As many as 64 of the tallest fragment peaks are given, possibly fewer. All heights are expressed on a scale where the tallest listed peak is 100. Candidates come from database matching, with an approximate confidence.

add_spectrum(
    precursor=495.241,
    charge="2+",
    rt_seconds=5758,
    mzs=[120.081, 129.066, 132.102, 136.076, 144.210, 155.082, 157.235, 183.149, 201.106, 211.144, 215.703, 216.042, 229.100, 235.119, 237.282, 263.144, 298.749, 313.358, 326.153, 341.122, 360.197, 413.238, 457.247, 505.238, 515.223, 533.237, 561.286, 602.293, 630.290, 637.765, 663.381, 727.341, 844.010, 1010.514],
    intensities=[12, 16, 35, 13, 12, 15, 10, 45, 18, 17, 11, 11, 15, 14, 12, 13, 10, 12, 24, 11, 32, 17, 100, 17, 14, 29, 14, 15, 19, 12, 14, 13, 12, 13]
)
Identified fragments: y4+ at 457.247; y1+ at 132.102; y3+ at 360.197; b6+ at 533.237; PPM internal at 326.153; b7+ at 630.290; PM-CO internal at 201.106; b2+ at 129.066; PM internal at 229.100; a7+ at 602.293; b6-H2O+ at 515.223; b8+ at 727.341; y2+ at 263.144; imm(F) at 120.081
First choice: AGAEGFPPML, 0.99
Mods: none
Elemental formula: C45H68N10O13S
Calculated mass: 988.4688 Da
Bonds covered: 5 of 9
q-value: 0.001
Precursor neutral mass: 988.467 Da
Cleavage: one end was not made by the enzyme
Order not shown by the fragments: A1-G2, A3-F6

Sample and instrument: The digesting enzyme was Asp-N. Fragmentation by HCD; spectra measured on Orbitrap Exploris 480.